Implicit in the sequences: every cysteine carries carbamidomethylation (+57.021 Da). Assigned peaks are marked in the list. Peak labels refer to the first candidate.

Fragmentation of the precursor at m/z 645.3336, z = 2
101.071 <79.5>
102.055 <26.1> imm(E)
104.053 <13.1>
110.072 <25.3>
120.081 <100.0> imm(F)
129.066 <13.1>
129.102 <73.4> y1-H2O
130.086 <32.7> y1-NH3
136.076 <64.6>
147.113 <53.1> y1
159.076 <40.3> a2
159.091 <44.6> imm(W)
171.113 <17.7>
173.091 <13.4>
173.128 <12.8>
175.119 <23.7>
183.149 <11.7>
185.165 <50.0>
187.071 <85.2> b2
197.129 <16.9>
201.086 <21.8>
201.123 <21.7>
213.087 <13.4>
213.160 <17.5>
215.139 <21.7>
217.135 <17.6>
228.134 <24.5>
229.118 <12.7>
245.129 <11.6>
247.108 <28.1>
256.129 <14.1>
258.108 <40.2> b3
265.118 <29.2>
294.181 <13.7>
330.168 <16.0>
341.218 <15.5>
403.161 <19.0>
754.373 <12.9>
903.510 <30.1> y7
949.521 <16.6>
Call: DAAEPFVNWLK (confidence 90%)
PTMs: none; Formula: C61H88N14O17; Calculated mass: 1288.6452 Da; Backbone bonds with an ion: 4 of 10; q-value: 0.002; Protein match: W2 domain-containing protein (PANT1444_LOCUS21774, A0A7S0I684); Protein's organism: Phaeocystis antarctica

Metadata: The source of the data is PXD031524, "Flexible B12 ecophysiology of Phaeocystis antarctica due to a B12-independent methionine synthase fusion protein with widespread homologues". The material is from Phaeocystis antarctica. The proteins were cleaved with trypsin. Measured on Q Exactive.